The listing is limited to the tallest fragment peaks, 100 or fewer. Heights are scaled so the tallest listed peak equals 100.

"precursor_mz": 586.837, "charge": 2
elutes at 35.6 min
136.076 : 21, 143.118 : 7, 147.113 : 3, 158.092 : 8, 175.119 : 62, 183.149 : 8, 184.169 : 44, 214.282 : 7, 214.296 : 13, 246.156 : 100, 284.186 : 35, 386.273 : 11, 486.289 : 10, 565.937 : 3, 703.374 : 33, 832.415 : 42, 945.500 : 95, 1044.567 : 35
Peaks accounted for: 175.119 is y_1, 246.156 is y_2, 703.374 is y_7, 832.415 is y_8, 945.500 is y_9, 1044.567 is y_10, 158.092 is y_1-NH3
Interpretation: KVIESAIAN(+0.98)AR
Posterior probability: 50%
Close rivals: KVLESAIAN(+0.98)AR [50%]
I/L variants: identical fragment masses.

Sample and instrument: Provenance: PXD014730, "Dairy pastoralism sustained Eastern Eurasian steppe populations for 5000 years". Recorded for this sample: organism: Homo sapiens (ancient); material: dental calculus; extract: demineralized, SP3 protein extraction. Peptides were generated by digestion with trypsin. Instrument for these spectra: Q Exactive.